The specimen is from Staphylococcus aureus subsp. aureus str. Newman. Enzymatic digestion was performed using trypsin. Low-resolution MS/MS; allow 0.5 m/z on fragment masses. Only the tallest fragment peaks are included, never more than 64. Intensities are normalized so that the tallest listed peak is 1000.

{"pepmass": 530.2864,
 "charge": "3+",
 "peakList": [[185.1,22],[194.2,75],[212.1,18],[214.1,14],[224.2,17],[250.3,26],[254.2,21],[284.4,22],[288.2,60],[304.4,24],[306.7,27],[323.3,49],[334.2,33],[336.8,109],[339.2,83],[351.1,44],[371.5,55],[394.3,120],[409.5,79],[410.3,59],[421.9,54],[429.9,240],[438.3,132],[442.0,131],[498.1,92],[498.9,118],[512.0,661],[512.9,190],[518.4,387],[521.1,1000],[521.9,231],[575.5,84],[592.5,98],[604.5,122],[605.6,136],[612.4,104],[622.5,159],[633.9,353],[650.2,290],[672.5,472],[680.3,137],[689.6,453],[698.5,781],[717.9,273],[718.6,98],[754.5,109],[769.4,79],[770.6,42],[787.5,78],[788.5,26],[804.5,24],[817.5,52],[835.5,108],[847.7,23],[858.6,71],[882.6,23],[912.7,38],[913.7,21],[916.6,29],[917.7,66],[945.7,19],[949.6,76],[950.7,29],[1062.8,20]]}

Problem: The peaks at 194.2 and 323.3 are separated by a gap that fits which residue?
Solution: Delta = 129.1; match: glutamate (E) (residue mass 129.0).

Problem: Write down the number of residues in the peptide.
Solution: The peptide has 14 residues.

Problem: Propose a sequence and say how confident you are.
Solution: GK(+8.01)EGFINYPHSPVK(+8.01) - very strong

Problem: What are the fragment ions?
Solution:
254.2 y2
351.1 y3
438.3 y4
575.5 y5
288.2 y5^2
672.5 y6
336.8 y6^2
835.5 y7
949.6 y8
1062.8 y9
605.6 y10^2
633.9 y11^2
698.5 y12^2
194.2 b2
323.3 b3
754.5 b7
917.7 b8
717.9 b13^2
334.2 y3-17
817.5 y7-18
689.6 y12-18^2
622.5 b6-18
498.9 b9-18^2
612.4 a6
950.7 y8 isotope

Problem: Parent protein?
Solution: Acetate kinase (ackA, A6QHP5), residues 364 to 377.

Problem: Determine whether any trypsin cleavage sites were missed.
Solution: No site was missed.